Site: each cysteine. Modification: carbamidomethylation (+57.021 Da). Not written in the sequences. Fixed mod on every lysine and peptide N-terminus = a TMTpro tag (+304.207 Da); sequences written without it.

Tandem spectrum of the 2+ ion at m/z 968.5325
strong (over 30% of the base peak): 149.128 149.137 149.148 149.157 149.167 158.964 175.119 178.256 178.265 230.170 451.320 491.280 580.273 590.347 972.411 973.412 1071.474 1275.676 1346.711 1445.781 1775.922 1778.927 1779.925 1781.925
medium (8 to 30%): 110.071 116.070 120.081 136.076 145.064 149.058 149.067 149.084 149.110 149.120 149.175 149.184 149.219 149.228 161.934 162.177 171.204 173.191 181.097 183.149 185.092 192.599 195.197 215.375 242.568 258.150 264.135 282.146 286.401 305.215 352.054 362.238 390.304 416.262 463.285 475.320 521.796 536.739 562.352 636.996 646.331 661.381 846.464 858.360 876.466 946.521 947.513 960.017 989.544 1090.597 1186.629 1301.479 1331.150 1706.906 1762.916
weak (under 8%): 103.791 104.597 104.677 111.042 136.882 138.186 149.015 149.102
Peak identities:
175.119 → y1 +R
416.262 → y3 +QL
876.466 → y7
989.544 → y8 +L
1090.597 → y9 +T
1275.676 → y11 +GQ
1346.711 → y12 +A
1445.781 → y13 +V
362.238 → b1 +G
491.280 → b2 +E
590.347 → b3 +V
661.381 → b4 +A
846.464 → b6 +GQ
947.513 → b7 +T
463.285 → a2
562.352 → a3
960.017 → precursor-NH3^2
305.215 → whole tag
Peptide call: GEVAGQTLSLMEQLR (99%)
Modified residues: only the fixed ones
Explained intensity: 23%
Cleavages seen: 9 of 14
Taxon: Mus musculus
Observed mass: 1935.050 Da
Order taken from the database: G5-Q6, S9-E12, Q13-L14

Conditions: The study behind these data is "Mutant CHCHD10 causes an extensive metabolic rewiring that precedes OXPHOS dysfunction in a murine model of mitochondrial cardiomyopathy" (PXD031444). The sample is from Mus musculus. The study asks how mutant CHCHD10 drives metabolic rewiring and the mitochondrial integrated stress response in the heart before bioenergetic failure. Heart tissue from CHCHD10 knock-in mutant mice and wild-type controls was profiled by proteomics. The peptides come from proteins digested with trypsin. The measurements used Orbitrap Fusion Lumos as the mass spectrometer and HCD for fragmentation.